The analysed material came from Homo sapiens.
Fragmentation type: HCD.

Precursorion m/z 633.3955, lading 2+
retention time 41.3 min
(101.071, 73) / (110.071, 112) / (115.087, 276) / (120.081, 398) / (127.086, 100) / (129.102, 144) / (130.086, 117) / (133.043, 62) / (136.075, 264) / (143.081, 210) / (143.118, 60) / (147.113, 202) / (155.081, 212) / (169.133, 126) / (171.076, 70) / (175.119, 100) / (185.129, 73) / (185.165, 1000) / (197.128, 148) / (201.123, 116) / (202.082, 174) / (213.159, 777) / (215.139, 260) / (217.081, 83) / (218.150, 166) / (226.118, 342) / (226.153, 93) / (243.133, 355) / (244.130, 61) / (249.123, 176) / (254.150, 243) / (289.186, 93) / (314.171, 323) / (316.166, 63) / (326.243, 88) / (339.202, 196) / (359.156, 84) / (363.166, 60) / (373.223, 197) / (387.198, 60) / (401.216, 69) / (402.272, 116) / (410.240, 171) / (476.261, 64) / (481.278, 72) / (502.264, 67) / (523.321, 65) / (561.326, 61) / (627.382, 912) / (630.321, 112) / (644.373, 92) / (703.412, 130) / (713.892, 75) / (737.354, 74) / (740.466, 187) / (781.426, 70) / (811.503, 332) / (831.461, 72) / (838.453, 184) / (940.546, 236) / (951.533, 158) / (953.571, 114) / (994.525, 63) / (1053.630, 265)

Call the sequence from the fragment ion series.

The 2+ precursor at m/z 633.3955 corresponds to a neutral mass of 1264.776 Da.

y-ion ladder, read starting at the C-terminus, from H2O plus a proton (19.018):
y1 147.113: +128.095 = K
y2 218.150: +71.037 = A
y3 289.186: +71.036 = A
y4 402.272: +113.086 = L/I
y6 627.382: +225.110 = possibly P + Q (order not shown)
y7 740.466: +113.084 = L/I
y8 811.503: +71.037 = A
y9 940.546: +129.043 = E
y10 1053.630: +113.084 = L/I
Whole peptide (MH+) minus the last y ion: 212.15 = possibly L/I + V (order not shown)

b series, N-terminal end first, starting from the mass of a proton (1.007):
b2 213.159: +212.152 = possibly L/I + V (order not shown)
b3 326.243: +113.084 = L/I

Combined: [212.152]LEAL[225.110]LAAK. These steps give only the mass of each gap. Leu and Ile weigh the same, so both are written L.

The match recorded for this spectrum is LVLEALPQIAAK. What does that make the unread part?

212.152: LV, 212.152 by calculation
225.110: PQ, 225.111 by calculation
The whole peptide comes to 1264.775 Da, against 1264.776 measured.

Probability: 99%
What each peak is: 147.113 -> y(1); 218.150 -> y(2); 289.186 -> y(3); 402.272 -> y(4); 627.382 -> y(6); 740.466 -> y(7); 811.503 -> y(8); 940.546 -> y(9); 1053.630 -> y(10); 213.159 -> b(2); 326.243 -> b(3); 129.102 -> y(1)-H2O; 130.086 -> y(1)-NH3; 201.123 -> y(2)-NH3; 185.165 -> a(2); 314.171 -> int. LEA; 339.202 -> int. LPQ; 410.240 -> int. ALPQ; 481.278 -> int. PQIAA; 101.071 -> imm. Q